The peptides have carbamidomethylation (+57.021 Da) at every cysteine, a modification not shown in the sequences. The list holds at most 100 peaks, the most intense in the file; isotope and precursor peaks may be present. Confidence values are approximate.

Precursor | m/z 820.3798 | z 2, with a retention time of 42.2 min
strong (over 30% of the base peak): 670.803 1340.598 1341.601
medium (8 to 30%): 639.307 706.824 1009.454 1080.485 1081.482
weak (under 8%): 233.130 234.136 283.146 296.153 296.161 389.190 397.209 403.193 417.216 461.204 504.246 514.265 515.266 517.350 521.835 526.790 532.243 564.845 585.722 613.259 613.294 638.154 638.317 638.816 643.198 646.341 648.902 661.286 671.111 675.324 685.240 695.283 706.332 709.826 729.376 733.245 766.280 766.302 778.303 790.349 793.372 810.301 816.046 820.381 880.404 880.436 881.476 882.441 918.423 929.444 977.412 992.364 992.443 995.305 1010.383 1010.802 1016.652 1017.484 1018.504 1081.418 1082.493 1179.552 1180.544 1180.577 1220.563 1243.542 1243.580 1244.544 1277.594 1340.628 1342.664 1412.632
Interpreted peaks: 646.341 y_6 | 793.372 y_7 | 880.404 y_8 | 1009.454 y_9 | 1080.485 y_10 | 1243.542 y_11 | 1340.598 y_12 | 670.803 y_12(2+) | 706.332 y_13(2+) | 397.209 b_4 | 729.376 y_7-64 | 1179.552 y_11-64 | 613.294 b_6-18 | 820.381 precursor(2+) | 403.193 int APYA | 461.204 int PYAE | 1244.544 y_11+i | 1341.601 y_12+i
Sequence: EVAPYAESM(ox)DAEALK, very high
Modifications: oxidation on M9; Chemical formula: C70H110N16O27S; Calculated monoisotopic mass: 1638.7447 Da; Error: +0.2 ppm; Explained intensity: 58%; Bond coverage: 8 of 14; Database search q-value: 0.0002; Measured neutral mass: 1638.745 Da; Residues the ladder does not order: E1-V2, D10-K15

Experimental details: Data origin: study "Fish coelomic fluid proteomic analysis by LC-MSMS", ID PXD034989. Peptides were generated by digestion with trypsin. Recorded on timsTOF Pro.